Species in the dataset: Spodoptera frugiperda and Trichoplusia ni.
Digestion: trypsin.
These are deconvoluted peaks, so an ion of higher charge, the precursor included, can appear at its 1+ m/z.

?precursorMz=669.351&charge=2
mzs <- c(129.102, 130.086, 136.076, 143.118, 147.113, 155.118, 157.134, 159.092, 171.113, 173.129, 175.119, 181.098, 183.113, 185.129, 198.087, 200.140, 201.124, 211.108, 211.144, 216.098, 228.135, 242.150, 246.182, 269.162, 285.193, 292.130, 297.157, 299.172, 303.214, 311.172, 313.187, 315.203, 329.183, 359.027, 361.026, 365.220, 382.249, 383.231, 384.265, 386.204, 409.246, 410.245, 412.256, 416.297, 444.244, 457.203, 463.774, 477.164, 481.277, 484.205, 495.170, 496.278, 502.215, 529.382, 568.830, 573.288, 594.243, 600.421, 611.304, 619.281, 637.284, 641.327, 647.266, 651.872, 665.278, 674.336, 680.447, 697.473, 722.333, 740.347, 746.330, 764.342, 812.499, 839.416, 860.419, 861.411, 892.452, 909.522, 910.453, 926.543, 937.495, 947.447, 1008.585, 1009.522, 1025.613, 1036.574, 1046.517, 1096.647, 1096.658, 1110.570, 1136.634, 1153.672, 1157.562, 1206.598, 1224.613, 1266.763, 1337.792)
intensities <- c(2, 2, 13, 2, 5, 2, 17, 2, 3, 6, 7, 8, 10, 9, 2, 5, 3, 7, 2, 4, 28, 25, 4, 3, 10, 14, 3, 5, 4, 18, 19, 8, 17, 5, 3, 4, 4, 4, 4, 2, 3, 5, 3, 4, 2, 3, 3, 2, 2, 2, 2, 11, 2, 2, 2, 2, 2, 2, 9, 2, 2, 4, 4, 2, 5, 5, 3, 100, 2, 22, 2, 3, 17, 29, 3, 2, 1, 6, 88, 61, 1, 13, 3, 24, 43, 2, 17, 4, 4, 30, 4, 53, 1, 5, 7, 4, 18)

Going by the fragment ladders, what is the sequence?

Precursor (2+) at m/z 669.351: neutral mass 1336.687 Da.

y series read C-terminus first; origin at water plus a proton (19.018):
y1 147.113: +128.095 = K
y2 246.182: +99.069 = V
y3 409.246: +163.064 = Y
y4 496.278: +87.032 = S
y5 611.304: +115.026 = D
y6 740.347: +129.043 = E
y7 839.416: +99.069 = V
y8 910.453: +71.037 = A
y9 1009.522: +99.069 = V
y10 1110.570: +101.048 = T
y11 1224.613: +114.043 = N
Subtract the last y ion from the whole peptide (MH+): 113.08 = L/I

Beginning at a proton (1.007), read the b ions from the N-terminus:
b2 228.135: +227.128 = a gap consistent with A + R, or L/I + N, or Q + V
b3 329.183: +101.048 = T

Record: peptide LNTVAVEDSYVK, matched; mass 1336.687 Da, calculated. The masses do not tell L from I, so that choice is not read from the ladders.

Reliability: almost certain, 99%
Peak identities:
ion	m/z
y1-H2O	129.102
y1-NH3	130.086
imm Y	136.076
y1	147.113
a2	200.140
b2-NH3	211.108
b2	228.135
y2	246.182
b3-H2O	311.172
b3	329.183
internal-NTVA	386.204
y3	409.246
b4-H2O	410.245
b5-H2O	481.277
internal-EDSY	495.170
y4	496.278
y5	611.304
y6-H2O	722.333
y6	740.347
y7	839.416
y8	910.453
y9	1009.522
y10	1110.570
y11-H2O	1206.598
y11	1224.613